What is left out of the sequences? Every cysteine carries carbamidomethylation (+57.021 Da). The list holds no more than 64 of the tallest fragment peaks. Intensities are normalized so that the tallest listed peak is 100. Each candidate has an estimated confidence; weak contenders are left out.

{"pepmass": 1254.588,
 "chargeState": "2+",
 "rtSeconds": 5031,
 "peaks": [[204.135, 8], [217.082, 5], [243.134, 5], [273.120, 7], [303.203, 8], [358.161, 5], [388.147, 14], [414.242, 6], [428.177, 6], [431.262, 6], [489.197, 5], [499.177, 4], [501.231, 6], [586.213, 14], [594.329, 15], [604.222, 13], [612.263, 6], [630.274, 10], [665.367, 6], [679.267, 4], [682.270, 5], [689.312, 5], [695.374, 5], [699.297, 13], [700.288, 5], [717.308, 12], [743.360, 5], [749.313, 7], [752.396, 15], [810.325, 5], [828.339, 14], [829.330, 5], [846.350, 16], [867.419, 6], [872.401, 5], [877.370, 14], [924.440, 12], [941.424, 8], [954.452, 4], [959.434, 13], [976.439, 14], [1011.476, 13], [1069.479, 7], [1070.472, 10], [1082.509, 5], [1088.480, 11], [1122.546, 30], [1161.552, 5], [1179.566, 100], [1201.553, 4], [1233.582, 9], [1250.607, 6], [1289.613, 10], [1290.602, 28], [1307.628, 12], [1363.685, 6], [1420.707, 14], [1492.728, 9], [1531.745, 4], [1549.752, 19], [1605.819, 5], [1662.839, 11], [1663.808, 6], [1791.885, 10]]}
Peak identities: none made
Call: unknown

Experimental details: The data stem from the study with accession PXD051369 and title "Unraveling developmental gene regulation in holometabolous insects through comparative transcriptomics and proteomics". Organism of origin: Bombyx mori. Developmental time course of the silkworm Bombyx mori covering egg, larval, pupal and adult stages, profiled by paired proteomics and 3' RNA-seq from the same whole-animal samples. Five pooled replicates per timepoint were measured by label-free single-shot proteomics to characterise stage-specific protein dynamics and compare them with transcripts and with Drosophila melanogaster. The sample: material: whole animal; time: egg, freshly laid (white); stage: egg. Digestion protease: trypsin. How were the spectra acquired? On Orbitrap Exploris 480, using HCD.